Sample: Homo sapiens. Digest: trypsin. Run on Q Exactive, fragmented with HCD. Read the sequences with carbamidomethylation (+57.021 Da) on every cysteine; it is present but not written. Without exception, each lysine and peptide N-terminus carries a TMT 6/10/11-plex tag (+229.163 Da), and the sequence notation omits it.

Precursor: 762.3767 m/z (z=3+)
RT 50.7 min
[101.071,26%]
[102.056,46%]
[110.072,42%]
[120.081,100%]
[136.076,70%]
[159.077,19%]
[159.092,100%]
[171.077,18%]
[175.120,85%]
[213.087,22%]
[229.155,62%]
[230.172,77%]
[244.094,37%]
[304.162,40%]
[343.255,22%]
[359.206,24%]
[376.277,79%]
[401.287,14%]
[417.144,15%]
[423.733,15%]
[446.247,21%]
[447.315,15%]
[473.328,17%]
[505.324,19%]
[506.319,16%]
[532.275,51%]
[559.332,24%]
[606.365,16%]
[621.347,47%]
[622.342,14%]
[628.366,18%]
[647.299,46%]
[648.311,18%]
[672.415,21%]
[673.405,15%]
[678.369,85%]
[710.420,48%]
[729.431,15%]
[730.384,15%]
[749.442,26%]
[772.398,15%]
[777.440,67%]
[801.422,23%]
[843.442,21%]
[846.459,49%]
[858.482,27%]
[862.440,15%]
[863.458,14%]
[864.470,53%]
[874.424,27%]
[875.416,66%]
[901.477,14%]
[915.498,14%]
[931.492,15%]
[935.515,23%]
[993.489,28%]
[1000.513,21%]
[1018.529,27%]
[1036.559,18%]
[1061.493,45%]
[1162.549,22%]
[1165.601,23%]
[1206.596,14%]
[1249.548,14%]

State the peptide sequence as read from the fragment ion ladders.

The precursor at m/z 762.3767 with charge 3+ has a neutral mass of 2284.108 Da.

Reading the y ions from the C-terminus, with water plus a proton (19.018) as the start:
y1 175.120: +156.102 = R
y2 304.162: +129.042 = E
y4 532.275: +228.113 = possibly D + L/I, or E + V, or M + P
y5 647.299: +115.024 = D
y7 875.416: +228.117 = possibly D + L/I, or E + V
y8 1061.493: +186.077 = W
y9 1162.549: +101.056 = T
MH+ - last y ion: 1122.57 = a gap, left open

Take a proton (1.007) as the start and read the b series from the N-terminus:
b1 343.255: +342.248 = L/I with the terminal +229.16
b2 506.319: +163.064 = Y
b3 621.347: +115.028 = D
b4 678.369: +57.022 = G
b5 777.440: +99.071 = V
b6 864.470: +87.030 = S
b7 935.515: +71.045 = A
b8 1036.559: +101.044 = T

From b 1036.559, y 1162.549 and the neutral mass: 87.01 = S

What the steps support is LYDGVSATSTW<228.117>D<228.113>ER; they leave the rest open. Any L could be I.

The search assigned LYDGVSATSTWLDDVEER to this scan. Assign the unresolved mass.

LD accounts for the 228.117 gap (calc. 228.111).
VE accounts for the 228.113 gap (calc. 228.111).
Peptide mass: 2284.106 Da (calculated).

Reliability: 0.99
Fragment ions: imm. W = 159.092, b4 = 678.369, y1 = 175.120, tag ion = 230.172, imm. Y = 136.076, b5 = 777.440, y7 = 875.416, b6 = 864.470, y4 = 532.275, b6-H2O = 846.459, b3 = 621.347, y5 = 647.299, imm. E = 102.056, y8 = 1061.493, y2 = 304.162, a5 = 749.442, b7 = 935.515, y9 = 1162.549, b1 = 343.255, int(SA) = 159.077, b8 = 1036.559, b2 = 506.319